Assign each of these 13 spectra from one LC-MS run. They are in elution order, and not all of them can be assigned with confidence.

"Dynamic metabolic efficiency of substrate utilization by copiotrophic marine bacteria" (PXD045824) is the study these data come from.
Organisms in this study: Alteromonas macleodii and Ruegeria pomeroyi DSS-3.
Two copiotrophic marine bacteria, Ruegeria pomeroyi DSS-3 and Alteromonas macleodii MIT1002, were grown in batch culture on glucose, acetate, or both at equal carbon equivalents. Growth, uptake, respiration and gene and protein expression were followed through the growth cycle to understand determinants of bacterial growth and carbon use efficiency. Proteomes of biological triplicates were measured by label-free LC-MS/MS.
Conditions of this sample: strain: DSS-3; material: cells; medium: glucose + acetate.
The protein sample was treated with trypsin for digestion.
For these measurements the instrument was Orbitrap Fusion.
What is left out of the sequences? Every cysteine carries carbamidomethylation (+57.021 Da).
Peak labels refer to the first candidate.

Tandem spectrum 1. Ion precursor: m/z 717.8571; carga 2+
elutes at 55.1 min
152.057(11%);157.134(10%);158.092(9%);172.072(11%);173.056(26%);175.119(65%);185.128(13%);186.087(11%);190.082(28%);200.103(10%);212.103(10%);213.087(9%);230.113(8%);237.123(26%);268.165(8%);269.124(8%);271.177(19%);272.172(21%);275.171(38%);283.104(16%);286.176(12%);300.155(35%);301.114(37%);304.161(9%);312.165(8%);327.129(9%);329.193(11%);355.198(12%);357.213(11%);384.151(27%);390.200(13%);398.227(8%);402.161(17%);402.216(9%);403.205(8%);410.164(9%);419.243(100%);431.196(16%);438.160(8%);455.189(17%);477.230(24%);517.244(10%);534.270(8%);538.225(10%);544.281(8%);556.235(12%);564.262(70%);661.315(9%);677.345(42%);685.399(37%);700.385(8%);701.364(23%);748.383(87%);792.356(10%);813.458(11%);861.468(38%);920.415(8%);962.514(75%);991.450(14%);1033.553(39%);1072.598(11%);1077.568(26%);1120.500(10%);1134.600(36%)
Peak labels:
- 275.171: y3 +GAK
- 390.200: y4 +D
- 477.230: y5 +S
- 564.262: y6 +S
- 677.345: y7 +I
- 748.383: y8 +A
- 861.468: y9 +I
- 962.514: y10 +T
- 1033.553: y11 +A
- 1134.600: y12 +T
- 173.056: b2 +DG
- 301.114: b3 +Q
- 402.161: b4 +T
- 283.104: b3-H2O
- 384.151: b4-H2O
- 455.189: b5-H2O
- 556.235: b6-H2O
- 158.092: internal-GQ-CO
- 186.087: internal-GQ
- 212.103: internal-QT-H2O
- 230.113: internal-QT
- 268.165: internal-ATI-H2O
- 286.176: internal-ATI
- 357.213: internal-ATIA
First choice: DGQTATIAISSDGAK
ID confidence: 99%
Elemental formula: C58H99N17O25 | Precursor error: -0.1 ppm | Bonds covered: 11 of 14 | Order not fixed by the main ion series: D1-G2, G13-K15
Further peaks fit a co-eluting peptide: LAQEAQMEVEER, charge 2, m/z 716.84; its peaks: y1 175.119, b2 185.128, y2 304.161, y5 661.315, y6 792.356, y7 920.415, y8 991.450, y9 1120.500

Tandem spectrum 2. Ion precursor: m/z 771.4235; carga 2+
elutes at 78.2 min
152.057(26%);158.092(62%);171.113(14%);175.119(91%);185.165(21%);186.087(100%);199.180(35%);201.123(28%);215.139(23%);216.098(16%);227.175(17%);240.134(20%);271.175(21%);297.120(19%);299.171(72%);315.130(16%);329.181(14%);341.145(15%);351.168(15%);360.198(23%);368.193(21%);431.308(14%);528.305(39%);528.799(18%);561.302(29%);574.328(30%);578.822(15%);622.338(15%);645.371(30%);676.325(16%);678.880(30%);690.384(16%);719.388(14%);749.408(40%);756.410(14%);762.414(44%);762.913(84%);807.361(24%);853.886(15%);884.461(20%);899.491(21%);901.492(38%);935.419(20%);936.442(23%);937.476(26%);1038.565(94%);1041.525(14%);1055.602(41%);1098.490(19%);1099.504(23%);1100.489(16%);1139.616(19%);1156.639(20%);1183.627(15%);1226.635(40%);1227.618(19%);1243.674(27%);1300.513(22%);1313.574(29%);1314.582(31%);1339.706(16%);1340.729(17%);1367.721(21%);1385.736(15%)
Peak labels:
- 175.119: y1 +R
- 360.198: y3 +GQ
- 1055.602: y9
- 528.305: y9++
- 1156.639: y10 +T
- 578.822: y10++
- 1243.674: y11 +S
- 622.338: y11++
- 678.880: y12++ +L
- 186.087: b2 +NA
- 299.171: b3 +L
- 1367.721: b13
- 1038.565: y9-NH3
- 1139.616: y10-NH3
- 1226.635: y11-NH3
- 368.193: b4-H2O
- 158.092: a2
- 271.175: a3
- 762.414: prec-H2O++
- 762.913: prec-NH3++
- 201.123: internal-LS
First choice: NALSTPLSELRGQR
ID confidence: 90%
Elemental formula: C64H112N22O22 | Precursor error: +0.2 ppm | Bonds covered: 6 of 13 | Order not fixed by the main ion series: N1-A2, P6-R11, G12-Q13

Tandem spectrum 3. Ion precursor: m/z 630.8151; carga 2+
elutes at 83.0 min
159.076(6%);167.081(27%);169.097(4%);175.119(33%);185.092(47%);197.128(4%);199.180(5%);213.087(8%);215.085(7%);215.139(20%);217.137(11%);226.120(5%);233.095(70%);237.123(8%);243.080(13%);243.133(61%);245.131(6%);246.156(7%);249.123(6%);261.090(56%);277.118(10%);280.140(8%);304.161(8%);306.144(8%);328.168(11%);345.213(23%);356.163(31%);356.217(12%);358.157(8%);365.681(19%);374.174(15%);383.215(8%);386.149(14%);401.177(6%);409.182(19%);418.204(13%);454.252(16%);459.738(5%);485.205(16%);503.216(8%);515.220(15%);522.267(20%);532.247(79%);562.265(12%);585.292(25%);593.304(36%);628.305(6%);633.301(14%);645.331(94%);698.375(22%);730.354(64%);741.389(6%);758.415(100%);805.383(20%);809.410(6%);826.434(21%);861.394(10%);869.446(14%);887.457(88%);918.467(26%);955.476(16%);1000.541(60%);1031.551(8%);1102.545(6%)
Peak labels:
- 175.119: y1 +R
- 304.161: y2 +E
- 418.204: y3 +N
- 532.247: y4 +N
- 645.331: y5 +I
- 758.415: y6 +L
- 887.457: y7 +E
- 1000.541: y8 +L
- 261.090: b2 +EM
- 374.174: b3 +L
- 503.216: b4 +E
- 401.177: y3-NH3
- 515.220: y4-NH3
- 628.305: y5-NH3
- 741.389: y6-NH3
- 869.446: y7-H2O
- 243.080: b2-H2O
- 356.163: b3-H2O
- 485.205: b4-H2O
- 233.095: a2
- 215.139: internal-LE-CO
- 217.137: internal-ML-CO
- 243.133: internal-LE
- 245.131: internal-ML
- 356.217: internal-LEL
First choice: EMLELINNER
ID confidence: 99%
Elemental formula: C52H89N15O19S | Precursor error: -1.9 ppm | Bonds covered: 8 of 9 | Order not fixed by the main ion series: E1-M2
Further peaks fit a co-eluting peptide: AAHEIAPDLLMPAGCPTK, charge 3, m/z 631.31; its peaks: b3 280.140, y3 345.213, b4 409.182, b5 522.267, y5 562.265, b6 593.304, y6 633.301, y7 730.354, b8 805.383, y8 861.394, b9 918.467, b10 1031.551

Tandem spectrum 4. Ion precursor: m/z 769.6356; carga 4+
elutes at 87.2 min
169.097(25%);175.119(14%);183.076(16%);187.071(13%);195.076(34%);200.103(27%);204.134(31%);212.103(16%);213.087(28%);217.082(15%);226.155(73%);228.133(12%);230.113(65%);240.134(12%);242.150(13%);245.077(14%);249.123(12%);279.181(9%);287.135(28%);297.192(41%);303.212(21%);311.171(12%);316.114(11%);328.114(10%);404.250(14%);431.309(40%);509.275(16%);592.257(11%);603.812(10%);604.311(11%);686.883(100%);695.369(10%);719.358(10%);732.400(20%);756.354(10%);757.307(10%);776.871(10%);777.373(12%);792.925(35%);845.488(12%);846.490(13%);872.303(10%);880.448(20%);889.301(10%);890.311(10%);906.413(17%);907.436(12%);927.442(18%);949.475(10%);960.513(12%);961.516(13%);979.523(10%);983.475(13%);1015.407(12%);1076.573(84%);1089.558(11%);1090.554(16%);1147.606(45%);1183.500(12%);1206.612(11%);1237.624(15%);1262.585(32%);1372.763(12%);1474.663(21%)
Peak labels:
- 204.134: y2 +GK
- 404.250: y4 +TV
- 695.369: y6 +YQ
- 880.448: y8 +NA
- 979.523: y9 +V
- 1076.573: y10 +P
- 1147.606: y11 +A
- 1372.763: y13 +PK
- 686.883: y13++
- 792.925: y15++ +PD
- 949.475: y26+++
- 230.113: b2 +TQ
- 287.135: b3 +G
- 961.516: y9-H2O
- 212.103: b2-H2O
- 213.087: b2-NH3
- 1474.663: b13-NH3
- 169.097: internal-AP
- 226.155: internal-PK
- 242.150: internal-IQ
- 297.192: internal-PKA
- 311.171: internal-PVN
- 328.114: internal-DPD
- 509.275: internal-PDPKA
First choice: TQGANCDFKIQIDPDPKAPVNAYQTVGK
ID confidence: 90%
Elemental formula: C134H211N37O44S | Precursor error: +0.1 ppm | Bonds covered: 11 of 27 | Order not fixed by the main ion series: T1-Q2, A4-D13, P14-D15, P16-K17, N21-A22, Y23-Q24, T25-V26, G27-K28

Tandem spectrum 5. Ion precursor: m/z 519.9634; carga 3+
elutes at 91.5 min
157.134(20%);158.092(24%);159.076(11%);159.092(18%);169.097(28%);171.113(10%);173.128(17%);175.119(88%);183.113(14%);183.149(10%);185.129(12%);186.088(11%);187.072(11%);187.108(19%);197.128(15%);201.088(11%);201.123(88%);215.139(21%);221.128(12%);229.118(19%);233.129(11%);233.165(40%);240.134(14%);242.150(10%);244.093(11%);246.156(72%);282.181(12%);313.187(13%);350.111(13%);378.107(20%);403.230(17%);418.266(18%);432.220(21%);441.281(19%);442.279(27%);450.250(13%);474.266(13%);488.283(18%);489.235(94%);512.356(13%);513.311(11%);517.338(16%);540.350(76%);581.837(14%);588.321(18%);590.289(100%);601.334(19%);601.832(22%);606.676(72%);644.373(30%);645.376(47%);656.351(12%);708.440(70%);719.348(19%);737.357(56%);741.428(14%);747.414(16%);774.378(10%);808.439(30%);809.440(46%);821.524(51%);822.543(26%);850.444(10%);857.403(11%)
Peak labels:
- 175.119: y1 +R
- 246.156: y2 +A
- 432.220: y4 +GE
- 590.289: y6 +TG
- 737.357: y7 +F
- 850.444: y8 +L
- 441.281: b5
- 540.350: b6 +V
- 708.440: b8 +PA
- 821.524: b9 +L
- 158.092: y1-NH3
- 719.348: y7-H2O
- 169.097: b2-NH3
- 240.134: b3-NH3
- 512.356: a6
- 157.134: internal-AL-CO
- 159.076: internal-TG
- 171.113: internal-AV
- 185.129: internal-AL
- 187.072: internal-GE
- 197.128: internal-VP
- 201.088: internal-EA
- 242.150: internal-GAL
- 244.093: internal-GGE
- 282.181: internal-PAL
- 313.187: internal-GALA
First choice: KGALAVPALFTGGEAR
ID confidence: 99%
Elemental formula: C70H116N20O20 | Precursor error: +0.6 ppm | Bonds covered: 8 of 15 | Order not fixed by the main ion series: K1-A5, P7-A8, T11-G12, G13-E14

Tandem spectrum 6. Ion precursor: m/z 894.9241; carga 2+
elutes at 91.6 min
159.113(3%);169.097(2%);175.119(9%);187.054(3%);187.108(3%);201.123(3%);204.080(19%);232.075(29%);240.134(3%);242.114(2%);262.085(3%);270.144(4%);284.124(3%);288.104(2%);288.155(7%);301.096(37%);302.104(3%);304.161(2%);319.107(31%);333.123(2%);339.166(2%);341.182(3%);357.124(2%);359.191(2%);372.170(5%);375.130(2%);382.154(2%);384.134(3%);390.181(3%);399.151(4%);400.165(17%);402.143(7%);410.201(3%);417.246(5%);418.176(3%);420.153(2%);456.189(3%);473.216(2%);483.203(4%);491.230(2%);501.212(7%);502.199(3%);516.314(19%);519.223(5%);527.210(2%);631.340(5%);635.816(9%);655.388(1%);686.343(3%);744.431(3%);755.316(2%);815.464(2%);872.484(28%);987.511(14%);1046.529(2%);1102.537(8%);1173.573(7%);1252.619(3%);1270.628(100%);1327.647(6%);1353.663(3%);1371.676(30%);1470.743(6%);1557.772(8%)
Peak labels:
- 175.119: y1 +R
- 304.161: y2 +E
- 417.246: y3 +L
- 516.314: y4 +V
- 631.340: y5 +D
- 744.431: y6 +L
- 815.464: y7 +A
- 872.484: y8 +G
- 987.511: y9 +D
- 1102.537: y10 +D
- 1173.573: y11 +A
- 1270.628: y12 +P
- 635.816: y12++
- 1371.676: y13 +T
- 686.343: y13++
- 1470.743: y14 +V
- 1557.772: y15 +S
- 232.075: b2 +CA
- 319.107: b3 +S
- 418.176: b4 +V
- 519.223: b5 +T
- 1252.619: y12-H2O
- 1353.663: y13-H2O
- 301.096: b3-H2O
- 400.165: b4-H2O
- 501.212: b5-H2O
- 204.080: a2
- 390.181: a4
- 491.230: a5
- 159.113: internal-SV-CO
- 169.097: internal-PA
- 187.108: internal-SV
- 201.123: internal-VT
- 270.144: internal-TPA
- 284.124: internal-PAD
- 288.155: internal-SVT
- 359.191: internal-ASVT
- 399.151: internal-PADD
- 527.210: internal-PADDGA
First choice: CASVTPADDGALDVLER
ID confidence: 99%
Elemental formula: C73H121N21O29S | Precursor error: -1.3 ppm | Bonds covered: 15 of 16 | Order not fixed by the main ion series: C1-A2

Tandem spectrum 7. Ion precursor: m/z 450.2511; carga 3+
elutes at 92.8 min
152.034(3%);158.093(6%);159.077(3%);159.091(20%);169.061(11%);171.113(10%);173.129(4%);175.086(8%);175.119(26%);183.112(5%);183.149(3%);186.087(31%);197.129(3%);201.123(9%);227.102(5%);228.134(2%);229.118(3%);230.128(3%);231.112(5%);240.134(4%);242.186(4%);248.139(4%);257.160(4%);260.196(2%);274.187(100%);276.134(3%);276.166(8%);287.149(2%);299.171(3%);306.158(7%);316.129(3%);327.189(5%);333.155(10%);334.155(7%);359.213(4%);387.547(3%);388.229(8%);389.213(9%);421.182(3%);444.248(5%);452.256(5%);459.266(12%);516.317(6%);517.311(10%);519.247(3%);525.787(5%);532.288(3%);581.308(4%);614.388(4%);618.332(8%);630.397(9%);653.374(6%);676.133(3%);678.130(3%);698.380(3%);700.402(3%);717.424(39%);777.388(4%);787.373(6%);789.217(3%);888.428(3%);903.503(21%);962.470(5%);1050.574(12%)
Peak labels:
- 175.119: y1 +R
- 274.187: y2 +V
- 389.213: y3 +D
- 517.311: y4 +K
- 630.397: y5 +L
- 717.424: y6 +S
- 359.213: y6++
- 903.503: y7 +W
- 452.256: y7++
- 1050.574: y8 +F
- 525.787: y8++
- 618.332: y10++ +GQ
- 171.113: b2 +LG
- 299.171: b3 +Q
- 158.093: y1-NH3
- 257.160: y2-NH3
- 700.402: y6-NH3
- 581.308: y9-NH3++
- 444.248: prec-H2O+++
- 173.129: internal-SL-CO
- 183.112: internal-SL-H2O
- 186.087: internal-GQ
- 201.123: internal-SL
- 242.186: internal-LK
- 248.139: internal-QF-CO
- 276.134: internal-QF
- 306.158: internal-FW-CO
- 333.155: internal-GQF
- 334.155: internal-FW
- 159.091: imm(W)
First choice: LGQFWSLKDVR
ID confidence: 99%
Elemental formula: C63H97N17O16 | Precursor error: +1.1 ppm | Bonds covered: 10 of 10 | Order not fixed by the main ion series: none

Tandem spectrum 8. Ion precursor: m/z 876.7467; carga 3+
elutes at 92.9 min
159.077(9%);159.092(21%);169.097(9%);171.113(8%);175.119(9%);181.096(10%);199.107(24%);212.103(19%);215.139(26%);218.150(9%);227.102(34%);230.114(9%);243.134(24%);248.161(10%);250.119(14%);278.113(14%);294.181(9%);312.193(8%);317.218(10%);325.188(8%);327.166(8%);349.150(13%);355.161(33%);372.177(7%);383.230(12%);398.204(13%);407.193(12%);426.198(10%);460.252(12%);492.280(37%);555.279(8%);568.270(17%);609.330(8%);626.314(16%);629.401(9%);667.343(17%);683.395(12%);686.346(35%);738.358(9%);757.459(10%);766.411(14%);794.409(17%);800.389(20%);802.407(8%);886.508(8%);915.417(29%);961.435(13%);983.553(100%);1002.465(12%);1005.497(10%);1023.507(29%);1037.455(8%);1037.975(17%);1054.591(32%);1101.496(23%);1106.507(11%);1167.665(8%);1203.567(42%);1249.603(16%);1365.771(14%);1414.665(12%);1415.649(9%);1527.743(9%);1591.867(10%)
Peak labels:
- 460.252: y4
- 686.346: y6 +PE
- 800.389: y7 +N
- 915.417: y8 +D
- 1101.496: y9 +W
- 243.134: b2 +LE
- 372.177: b3 +E
- 1203.567: b10
- 1414.665: b12 +PN
- 1527.743: b13 +L
- 215.139: a2
- 325.188: internal-PNL
- 159.092: imm(W)
First choice: LEEFNARVEDPNLWDNPENAQK
ID confidence: 90%
Elemental formula: C114H170N32O40 | Precursor error: -2.6 ppm | Bonds covered: 9 of 21 | Order not fixed by the main ion series: L1-E2, F4-D10, P11-N12, P17-E18, N19-K22

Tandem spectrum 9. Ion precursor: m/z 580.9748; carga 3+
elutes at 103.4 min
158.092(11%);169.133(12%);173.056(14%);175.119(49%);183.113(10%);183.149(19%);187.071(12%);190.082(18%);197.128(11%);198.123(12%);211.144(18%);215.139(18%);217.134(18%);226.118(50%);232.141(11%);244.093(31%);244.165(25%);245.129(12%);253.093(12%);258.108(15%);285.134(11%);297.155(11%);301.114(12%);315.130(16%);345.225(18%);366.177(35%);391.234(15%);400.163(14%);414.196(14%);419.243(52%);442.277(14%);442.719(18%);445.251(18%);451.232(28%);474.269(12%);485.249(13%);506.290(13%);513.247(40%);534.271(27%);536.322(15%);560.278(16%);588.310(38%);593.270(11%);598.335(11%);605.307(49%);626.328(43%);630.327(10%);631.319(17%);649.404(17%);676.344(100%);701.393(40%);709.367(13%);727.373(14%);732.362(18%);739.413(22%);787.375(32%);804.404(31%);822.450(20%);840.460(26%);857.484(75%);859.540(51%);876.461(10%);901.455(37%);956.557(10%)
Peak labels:
- 175.119: y1 +R
- 419.243: y3 +LM
- 534.271: y4 +D
- 605.307: y5 +A
- 676.344: y6 +A
- 804.404: y7 +Q
- 901.455: y8 +P
- 451.232: y8++
- 366.177: b3 +IDH
- 513.247: b4 +F
- 626.328: b5 +L
- 739.413: b6 +L
- 840.460: b7 +T
- 158.092: y1-NH3
- 787.375: y7-NH3
- 442.719: y8-NH3++
- 822.450: b7-H2O
- 485.249: a4
- 598.335: a5
- 187.071: internal-AD
- 197.128: internal-LT-H2O
- 198.123: internal-PQ-CO
- 215.139: internal-LT
- 226.118: internal-PQ
- 253.093: internal-DH
- 258.108: internal-AAD
- 285.134: internal-HF
- 297.155: internal-PQA
- 400.163: internal-DHF
First choice: IDHFLLTPQAADLMR
ID confidence: 99%
Elemental formula: C78H125N21O22S | Precursor error: -0.2 ppm | Bonds covered: 11 of 14 | Order not fixed by the main ion series: I1-H3, L13-M14

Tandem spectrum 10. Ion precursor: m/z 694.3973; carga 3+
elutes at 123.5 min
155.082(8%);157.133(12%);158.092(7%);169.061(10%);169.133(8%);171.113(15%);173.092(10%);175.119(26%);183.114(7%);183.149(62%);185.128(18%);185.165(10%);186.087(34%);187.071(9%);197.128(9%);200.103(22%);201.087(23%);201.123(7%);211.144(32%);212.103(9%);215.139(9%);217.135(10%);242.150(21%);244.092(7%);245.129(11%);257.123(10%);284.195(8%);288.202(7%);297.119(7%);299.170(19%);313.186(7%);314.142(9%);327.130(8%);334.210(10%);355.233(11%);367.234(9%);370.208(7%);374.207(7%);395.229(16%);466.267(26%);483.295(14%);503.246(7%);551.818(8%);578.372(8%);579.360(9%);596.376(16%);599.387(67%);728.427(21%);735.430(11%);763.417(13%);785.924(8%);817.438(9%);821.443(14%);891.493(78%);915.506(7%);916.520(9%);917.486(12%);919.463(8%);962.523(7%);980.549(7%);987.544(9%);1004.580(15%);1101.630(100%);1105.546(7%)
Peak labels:
- 175.119: y1 +R
- 288.202: y2 +L
- 599.387: y5 +PLT
- 728.427: y6 +E
- 891.493: y7 +Y
- 1004.580: y8 +I
- 1101.630: y9 +P
- 186.087: b2 +QG
- 299.170: b3 +L
- 483.295: b5 +LA
- 596.376: b6 +L
- 980.549: b10
- 987.544: y8-NH3
- 169.061: b2-NH3
- 395.229: b4-NH3
- 466.267: b5-NH3
- 578.372: b6-H2O
- 158.092: a2
- 157.133: internal-LA-CO
- 171.113: internal-GL
- 183.149: internal-PI-CO
- 185.128: internal-LA
- 197.128: internal-LT-H2O
- 200.103: internal-AQ
- 211.144: internal-PI
- 215.139: internal-LT
- 257.123: internal-AQG
- 284.195: internal-GLL
- 313.186: internal-LAQ
- 355.233: internal-GLLA
- 370.208: internal-LAQG
- 374.207: internal-PIY
- 503.246: internal-PIYE
First choice: QGLLALAQGQPIYEPLTLR
ID confidence: 99%
Elemental formula: C95H157N25O27 | Precursor error: +1.0 ppm | Bonds covered: 11 of 18 | Order not fixed by the main ion series: Q1-G2, L4-A5, A7-Q10, P15-T17

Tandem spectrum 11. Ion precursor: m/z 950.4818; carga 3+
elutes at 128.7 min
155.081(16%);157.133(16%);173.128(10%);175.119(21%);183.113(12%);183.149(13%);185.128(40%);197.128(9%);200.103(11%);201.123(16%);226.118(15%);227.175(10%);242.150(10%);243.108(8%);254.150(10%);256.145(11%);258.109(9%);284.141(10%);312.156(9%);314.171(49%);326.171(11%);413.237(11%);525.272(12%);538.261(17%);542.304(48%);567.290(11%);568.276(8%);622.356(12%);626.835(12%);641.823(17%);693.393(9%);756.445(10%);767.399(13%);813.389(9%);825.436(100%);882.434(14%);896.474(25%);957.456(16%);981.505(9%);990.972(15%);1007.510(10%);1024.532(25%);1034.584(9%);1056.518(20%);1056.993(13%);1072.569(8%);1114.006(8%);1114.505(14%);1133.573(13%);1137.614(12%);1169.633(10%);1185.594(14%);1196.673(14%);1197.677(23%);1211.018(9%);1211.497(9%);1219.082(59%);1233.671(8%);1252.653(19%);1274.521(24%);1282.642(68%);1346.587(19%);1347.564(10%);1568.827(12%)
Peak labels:
- 622.356: y5
- 693.393: y6 +A
- 1034.584: y9 +DLL
- 1233.671: y11 +AQ
- 243.108: b2 +QN
- 1072.569: y19-NH3++
- 1346.587: b11-NH3
First choice: QNTTDEFERLEPGVAQDLLAFNITK
ID confidence: 60%
Competing matches: something else (40%)

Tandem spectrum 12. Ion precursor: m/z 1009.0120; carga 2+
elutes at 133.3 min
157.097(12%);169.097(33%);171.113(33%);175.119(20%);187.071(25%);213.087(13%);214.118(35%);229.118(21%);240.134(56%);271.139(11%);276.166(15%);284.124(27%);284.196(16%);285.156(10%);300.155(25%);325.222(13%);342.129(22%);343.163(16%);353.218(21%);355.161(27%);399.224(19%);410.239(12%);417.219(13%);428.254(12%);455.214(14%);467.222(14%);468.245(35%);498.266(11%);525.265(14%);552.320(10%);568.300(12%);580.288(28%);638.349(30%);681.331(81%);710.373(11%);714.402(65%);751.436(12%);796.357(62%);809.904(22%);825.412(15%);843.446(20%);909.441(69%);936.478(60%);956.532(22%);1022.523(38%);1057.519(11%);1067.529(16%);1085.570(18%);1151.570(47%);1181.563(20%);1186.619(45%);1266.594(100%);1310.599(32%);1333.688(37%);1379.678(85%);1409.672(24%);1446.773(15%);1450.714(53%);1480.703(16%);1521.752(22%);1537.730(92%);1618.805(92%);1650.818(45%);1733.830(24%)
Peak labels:
- 175.119: y1 +R
- 417.219: y3 +QN
- 580.288: y4 +Y
- 681.331: y5 +T
- 796.357: y6 +D
- 909.441: y7 +I
- 1022.523: y8 +I
- 1151.570: y9 +E
- 1266.594: y10 +D
- 1379.678: y11 +L
- 1450.714: y12 +A
- 1521.752: y13 +A
- 1618.805: y14 +P
- 809.904: y14++
- 1733.830: y15 +D
- 171.113: b2 +GL
- 284.196: b3 +I
- 399.224: b4 +D
- 638.349: b7 +PAA
- 751.436: b8 +L
- 169.097: internal-PA
- 213.087: internal-DP
- 229.118: internal-ID
- 240.134: internal-PAA
- 284.124: internal-DPA
- 300.155: internal-ALD
- 353.218: internal-PAAL
- 355.161: internal-DPAA
- 468.245: internal-PAALD
First choice: GLIDPAALDEIIDTYQNR
ID confidence: 99%
Elemental formula: C88H141N23O31 | Precursor error: -3.4 ppm | Bonds covered: 15 of 17 | Order not fixed by the main ion series: G1-L2, Q16-N17

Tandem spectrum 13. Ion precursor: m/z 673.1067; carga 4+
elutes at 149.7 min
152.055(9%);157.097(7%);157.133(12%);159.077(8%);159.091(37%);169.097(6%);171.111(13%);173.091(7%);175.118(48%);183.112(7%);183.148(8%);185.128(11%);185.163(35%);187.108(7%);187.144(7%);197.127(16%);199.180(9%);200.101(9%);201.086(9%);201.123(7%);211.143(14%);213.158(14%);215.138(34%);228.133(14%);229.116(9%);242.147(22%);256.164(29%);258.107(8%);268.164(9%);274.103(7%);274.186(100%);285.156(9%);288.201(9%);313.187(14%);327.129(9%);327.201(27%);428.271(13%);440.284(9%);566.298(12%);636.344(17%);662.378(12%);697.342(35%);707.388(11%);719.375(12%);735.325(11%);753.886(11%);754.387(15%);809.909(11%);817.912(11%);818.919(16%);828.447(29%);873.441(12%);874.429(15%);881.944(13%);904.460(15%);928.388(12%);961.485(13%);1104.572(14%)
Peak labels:
- 175.118: y1 +R
- 274.186: y2 +V
- 566.298: y10++
- 697.342: y12++ +FD
- 753.886: y13++ +I
- 817.912: y14++ +Q
- 881.944: y15++ +Q
- 256.164: b3 +AAL
- 440.284: b5 +LA
- 828.447: b9
- 754.387: y13++ 13C
First choice: AALLATSEAVQQIFDRLGEMGVDVR
ID confidence: 90%
Elemental formula: C116H193N33O38S | Precursor error: +2.7 ppm | Bonds covered: 10 of 24 | Order not fixed by the main ion series: A1-L3, L4-A5, T6-A9, F14-D15, R16-D23